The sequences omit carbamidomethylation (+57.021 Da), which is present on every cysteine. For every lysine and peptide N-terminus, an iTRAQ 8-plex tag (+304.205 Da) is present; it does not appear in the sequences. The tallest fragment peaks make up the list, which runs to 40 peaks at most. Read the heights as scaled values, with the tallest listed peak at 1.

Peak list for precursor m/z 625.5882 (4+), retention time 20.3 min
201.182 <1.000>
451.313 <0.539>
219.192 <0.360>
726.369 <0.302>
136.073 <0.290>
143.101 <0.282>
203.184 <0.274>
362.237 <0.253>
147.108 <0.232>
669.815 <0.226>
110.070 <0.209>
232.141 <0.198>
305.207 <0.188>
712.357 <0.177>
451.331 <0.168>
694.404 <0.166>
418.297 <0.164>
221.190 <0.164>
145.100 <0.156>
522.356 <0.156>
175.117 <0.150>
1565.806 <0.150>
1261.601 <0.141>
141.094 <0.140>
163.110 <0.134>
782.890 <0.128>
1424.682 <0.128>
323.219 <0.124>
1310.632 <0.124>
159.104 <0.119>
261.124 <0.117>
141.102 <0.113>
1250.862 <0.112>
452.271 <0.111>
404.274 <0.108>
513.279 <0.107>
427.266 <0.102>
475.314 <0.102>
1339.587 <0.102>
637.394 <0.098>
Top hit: FEQDDERNLILQGDAK, highly likely, 90%
Modified residues: only the fixed ones | Molecular formula: C94[13C]14H175N29[15N]2O36 | Monoisotopic mass: 2498.3226 Da | Error: +0.4 ppm | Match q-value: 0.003 | Protein: Legume lectin domain-containing protein (Ahy_A09g041438, A0A445BCR7) | Protein positions: 38-53 | Measured neutral mass: 2498.324 Da | Specificity: one end was not made by the enzyme
Fragment matches:
451.313 → y1
513.279 → int ERNL
522.356 → y2
637.394 → y3
669.815 → b8²⁺
694.404 → y4
726.369 → b9²⁺
782.890 → b10²⁺

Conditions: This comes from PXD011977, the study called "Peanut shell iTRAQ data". The sample analysed here came from Arachis hypogaea. Sample details: run type: fraction series; material: shell; extract: high-pH reversed-phase peptide fraction; itraq channels: mixed treatment conditions. For digestion, trypsin was used. The data come from TripleTOF 5600.